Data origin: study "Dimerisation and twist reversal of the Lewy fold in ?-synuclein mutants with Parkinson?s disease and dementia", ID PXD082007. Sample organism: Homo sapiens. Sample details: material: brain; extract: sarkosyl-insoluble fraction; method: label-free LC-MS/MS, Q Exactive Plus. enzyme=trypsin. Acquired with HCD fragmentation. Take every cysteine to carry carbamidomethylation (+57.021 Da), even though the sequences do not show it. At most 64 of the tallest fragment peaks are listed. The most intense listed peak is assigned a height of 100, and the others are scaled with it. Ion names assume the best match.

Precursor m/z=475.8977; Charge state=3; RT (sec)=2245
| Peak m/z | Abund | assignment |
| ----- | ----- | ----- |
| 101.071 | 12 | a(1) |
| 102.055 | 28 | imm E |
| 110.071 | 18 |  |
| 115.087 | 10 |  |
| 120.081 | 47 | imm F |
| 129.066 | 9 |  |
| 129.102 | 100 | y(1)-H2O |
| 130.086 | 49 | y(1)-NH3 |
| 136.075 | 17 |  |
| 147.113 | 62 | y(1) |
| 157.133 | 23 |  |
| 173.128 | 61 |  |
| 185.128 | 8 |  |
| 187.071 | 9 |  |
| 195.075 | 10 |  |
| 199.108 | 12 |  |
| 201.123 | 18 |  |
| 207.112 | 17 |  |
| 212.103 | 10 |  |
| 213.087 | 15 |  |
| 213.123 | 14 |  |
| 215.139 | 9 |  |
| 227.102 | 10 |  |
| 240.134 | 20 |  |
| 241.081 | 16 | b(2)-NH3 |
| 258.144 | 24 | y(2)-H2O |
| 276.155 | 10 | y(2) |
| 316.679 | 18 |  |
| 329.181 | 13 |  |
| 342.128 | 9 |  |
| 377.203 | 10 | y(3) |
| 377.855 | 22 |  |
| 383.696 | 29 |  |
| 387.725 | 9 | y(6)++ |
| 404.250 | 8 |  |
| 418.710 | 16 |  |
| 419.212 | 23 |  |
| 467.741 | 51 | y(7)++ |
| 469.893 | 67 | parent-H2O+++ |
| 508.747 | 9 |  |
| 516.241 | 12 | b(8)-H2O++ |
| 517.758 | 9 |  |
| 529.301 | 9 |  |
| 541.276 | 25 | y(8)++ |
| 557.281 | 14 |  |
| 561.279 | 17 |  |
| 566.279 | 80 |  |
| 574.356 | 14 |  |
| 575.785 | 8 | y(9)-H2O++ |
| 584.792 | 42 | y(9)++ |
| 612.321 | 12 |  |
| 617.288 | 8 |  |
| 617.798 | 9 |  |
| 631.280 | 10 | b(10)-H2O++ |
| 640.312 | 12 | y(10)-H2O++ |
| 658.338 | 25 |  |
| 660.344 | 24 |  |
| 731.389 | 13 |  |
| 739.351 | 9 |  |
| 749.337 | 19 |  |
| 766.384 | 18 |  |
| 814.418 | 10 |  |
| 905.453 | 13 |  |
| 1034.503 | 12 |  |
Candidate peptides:
- QESFCRLQTEK	almost certain
Formula: C59H96N18O21S | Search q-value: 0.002 | Protein match: GRIP1-associated protein 1 (GRIPAP1, Q4V328) | Protein positions: 239-249 | Organism: Homo sapiens | Residues whose order the peaks leave open: Q1-E2, R6-Q8